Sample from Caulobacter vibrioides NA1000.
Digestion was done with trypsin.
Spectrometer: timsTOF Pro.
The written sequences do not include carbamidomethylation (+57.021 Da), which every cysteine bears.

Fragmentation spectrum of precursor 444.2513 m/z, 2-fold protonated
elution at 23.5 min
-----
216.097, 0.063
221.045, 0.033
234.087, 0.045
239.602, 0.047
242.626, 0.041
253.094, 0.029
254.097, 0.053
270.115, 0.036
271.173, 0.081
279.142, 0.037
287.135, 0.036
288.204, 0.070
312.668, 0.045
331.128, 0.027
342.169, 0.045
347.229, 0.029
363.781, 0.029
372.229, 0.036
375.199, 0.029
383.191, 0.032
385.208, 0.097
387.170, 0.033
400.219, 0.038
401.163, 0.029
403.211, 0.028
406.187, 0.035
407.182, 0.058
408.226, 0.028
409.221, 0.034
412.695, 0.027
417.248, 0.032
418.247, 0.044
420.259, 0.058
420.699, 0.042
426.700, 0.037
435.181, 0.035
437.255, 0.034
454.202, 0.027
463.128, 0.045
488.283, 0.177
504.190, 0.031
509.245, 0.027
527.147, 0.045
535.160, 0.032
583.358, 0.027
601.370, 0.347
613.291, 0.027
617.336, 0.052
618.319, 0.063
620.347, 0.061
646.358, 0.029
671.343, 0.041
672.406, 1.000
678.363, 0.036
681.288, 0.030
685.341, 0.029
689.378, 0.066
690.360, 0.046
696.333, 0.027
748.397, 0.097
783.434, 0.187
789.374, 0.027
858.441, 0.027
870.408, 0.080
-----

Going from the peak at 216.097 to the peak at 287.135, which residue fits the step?
Measured gap 71.038 versus residue mass 71.037: a match to alanine (A).

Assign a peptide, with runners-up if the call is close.
- SQALAEIR	0.99

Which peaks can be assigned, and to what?
288.204 (y2 +IR), 417.248 (y3 +E), 488.283 (y4 +A), 601.370 (y5 +L), 672.406 (y6 +A), 216.097 (b2 +SQ), 287.135 (b3 +A), 400.219 (b4 +L), 271.173 (y2-NH3), 583.358 (y5-H2O), 783.434 (y7-NH3), 383.191 (b4-NH3), 385.208 (internal-ALAE)

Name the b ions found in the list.
b2, b3 and b4.